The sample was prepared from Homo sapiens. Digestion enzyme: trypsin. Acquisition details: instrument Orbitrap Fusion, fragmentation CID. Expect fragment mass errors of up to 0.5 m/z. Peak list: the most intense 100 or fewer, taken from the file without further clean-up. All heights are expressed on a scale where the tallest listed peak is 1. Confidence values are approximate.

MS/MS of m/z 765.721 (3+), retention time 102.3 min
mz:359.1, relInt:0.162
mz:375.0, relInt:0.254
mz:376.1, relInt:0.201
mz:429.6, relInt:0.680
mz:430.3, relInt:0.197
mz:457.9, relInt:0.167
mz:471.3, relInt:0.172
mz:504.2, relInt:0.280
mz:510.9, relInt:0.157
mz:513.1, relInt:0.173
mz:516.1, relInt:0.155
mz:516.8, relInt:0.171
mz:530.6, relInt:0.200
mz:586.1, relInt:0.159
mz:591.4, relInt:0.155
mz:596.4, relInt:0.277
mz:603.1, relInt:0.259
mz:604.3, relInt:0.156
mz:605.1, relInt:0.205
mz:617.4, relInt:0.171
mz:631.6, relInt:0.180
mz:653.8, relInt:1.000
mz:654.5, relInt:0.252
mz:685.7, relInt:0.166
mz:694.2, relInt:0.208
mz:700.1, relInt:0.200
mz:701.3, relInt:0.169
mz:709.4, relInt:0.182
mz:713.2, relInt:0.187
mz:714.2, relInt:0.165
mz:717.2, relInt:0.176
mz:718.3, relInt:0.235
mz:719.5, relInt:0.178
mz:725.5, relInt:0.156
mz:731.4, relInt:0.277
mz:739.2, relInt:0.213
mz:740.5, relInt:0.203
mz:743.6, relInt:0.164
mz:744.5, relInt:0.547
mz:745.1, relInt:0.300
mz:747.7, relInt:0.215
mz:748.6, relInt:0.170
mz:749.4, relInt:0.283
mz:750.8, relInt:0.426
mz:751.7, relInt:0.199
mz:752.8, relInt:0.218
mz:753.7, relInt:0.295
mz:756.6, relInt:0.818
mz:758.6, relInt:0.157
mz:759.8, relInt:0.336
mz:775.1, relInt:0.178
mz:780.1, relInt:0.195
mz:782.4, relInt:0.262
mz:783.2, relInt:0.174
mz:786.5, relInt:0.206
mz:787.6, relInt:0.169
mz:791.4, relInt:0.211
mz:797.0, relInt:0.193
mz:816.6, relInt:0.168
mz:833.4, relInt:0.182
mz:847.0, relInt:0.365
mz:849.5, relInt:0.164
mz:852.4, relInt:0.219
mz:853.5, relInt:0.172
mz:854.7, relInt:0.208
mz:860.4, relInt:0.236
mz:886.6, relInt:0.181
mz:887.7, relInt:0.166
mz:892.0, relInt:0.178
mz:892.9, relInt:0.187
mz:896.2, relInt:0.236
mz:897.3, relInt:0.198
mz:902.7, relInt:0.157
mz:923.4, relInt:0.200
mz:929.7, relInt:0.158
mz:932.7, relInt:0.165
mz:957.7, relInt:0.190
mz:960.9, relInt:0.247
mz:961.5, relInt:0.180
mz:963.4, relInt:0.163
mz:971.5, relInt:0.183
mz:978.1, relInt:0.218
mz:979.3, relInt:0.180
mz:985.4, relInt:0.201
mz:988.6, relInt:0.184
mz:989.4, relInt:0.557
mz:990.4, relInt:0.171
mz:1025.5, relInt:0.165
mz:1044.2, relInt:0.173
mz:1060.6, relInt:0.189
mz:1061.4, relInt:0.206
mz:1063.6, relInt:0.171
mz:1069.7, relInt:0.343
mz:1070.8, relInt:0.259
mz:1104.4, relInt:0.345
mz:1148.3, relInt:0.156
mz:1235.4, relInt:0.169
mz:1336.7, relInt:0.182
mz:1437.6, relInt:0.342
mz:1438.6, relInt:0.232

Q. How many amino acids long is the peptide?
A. Residues: 17.

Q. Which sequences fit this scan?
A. (+229.16)-FRPIDTTMDEEQVELSR
How sure: almost certain, 99%
Could also be: -

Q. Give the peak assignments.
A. 375.0 (y3), 504.2 (y4), 603.1 (y5), 731.4 (y6), 860.4 (y7), 989.4 (y8), 1104.4 (y9), 1235.4 (y10), 1437.6 (y12), 833.4 (y14++), 429.6 (b5++), 1060.6 (b7), 596.4 (b8++), 653.8 (b9++), 718.3 (b10++), 847.0 (b12++), 960.9 (b14++), 759.8 (parent-H2O+++), 990.4 (y8 M+1), 1438.6 (y12 M+1)

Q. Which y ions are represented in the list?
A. y3, y4, y5, y6, y7, y8, y9, y10, y12 and y14.

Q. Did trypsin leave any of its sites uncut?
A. Count: 0.

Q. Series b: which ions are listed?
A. b5, b7, b8, b9, b10, b12 and b14.

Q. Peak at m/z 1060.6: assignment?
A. The ion b7 accounts for m/z 1060.6: the first 7 residues (FRPIDTT), charge 1+.